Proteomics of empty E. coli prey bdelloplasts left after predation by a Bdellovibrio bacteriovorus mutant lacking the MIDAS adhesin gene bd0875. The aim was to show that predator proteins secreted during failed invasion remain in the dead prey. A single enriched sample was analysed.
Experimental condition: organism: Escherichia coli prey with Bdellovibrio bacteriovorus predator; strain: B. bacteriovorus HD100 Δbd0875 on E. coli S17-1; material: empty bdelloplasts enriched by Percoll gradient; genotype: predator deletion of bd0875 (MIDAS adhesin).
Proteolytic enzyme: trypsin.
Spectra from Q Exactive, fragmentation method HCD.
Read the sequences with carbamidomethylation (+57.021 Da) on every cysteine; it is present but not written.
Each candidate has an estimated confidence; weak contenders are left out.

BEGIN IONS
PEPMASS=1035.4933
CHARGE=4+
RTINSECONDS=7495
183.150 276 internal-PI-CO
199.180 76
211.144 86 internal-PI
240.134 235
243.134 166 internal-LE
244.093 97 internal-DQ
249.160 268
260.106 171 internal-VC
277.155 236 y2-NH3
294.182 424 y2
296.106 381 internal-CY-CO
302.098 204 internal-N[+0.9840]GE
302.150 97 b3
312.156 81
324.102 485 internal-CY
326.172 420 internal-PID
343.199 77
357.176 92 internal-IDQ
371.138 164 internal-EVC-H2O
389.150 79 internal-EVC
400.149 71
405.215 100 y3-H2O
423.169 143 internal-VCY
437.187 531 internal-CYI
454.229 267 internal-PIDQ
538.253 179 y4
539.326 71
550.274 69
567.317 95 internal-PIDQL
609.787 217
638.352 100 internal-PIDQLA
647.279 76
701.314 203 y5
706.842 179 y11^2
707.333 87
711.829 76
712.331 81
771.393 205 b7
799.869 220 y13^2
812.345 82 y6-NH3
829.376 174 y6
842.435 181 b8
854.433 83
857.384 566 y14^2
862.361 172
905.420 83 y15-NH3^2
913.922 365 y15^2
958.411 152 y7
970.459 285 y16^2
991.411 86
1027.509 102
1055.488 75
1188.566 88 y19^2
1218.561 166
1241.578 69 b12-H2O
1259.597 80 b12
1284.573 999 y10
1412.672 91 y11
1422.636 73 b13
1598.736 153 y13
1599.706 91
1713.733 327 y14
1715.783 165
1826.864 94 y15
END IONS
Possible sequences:
* GFPIDQLATDSNYLEVCYILLN[+0.9840]GEKPTQEQYDEFK	99%
PTMs: deamidation on N22; Chemical formula: C186H276N42O63S; Residues whose order the peaks leave open: G1-P3, I4-L7, T9-N12, L14-V16, C17-I19, G23-E24, P26-Q28, D32-E33, F34-K35